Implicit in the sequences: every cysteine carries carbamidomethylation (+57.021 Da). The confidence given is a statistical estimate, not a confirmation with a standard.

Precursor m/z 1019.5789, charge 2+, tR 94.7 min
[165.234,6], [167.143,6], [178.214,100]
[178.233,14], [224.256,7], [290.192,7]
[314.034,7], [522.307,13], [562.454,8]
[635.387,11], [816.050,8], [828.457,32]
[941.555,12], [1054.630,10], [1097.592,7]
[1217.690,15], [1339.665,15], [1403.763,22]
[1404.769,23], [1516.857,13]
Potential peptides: {"SLAIHLWYLLPPTASISR": "90%"}
Elemental formula: C97H152N24O24; Theoretical neutral mass: 2037.1411 Da; Order not fixed by the main ion series: S1-H5, P11-R18
Fragment matches:
[165.234,6] n/a, [167.143,6] n/a, [178.214,100] n/a
[178.233,14] n/a, [224.256,7] n/a, [290.192,7] n/a
[314.034,7] n/a, [522.307,13] b5, [562.454,8] n/a
[635.387,11] b6, [816.050,8] n/a, [828.457,32] y8
[941.555,12] y9, [1054.630,10] y10, [1097.592,7] n/a
[1217.690,15] y11, [1339.665,15] n/a, [1403.763,22] y12
[1404.769,23] y12 13C, [1516.857,13] y13

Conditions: Taxon: Homo sapiens. Recorded for this sample: strain: HEK293T; material: cells; genotype: mysterin RING finger and RZ finger mutant (H4014N/H4509A) overexpression; extract: K-ε-GG ubiquitin remnant peptide enrichment. Protease used: trypsin. MS2 spectra: HCD, acquired on Orbitrap Fusion Lumos.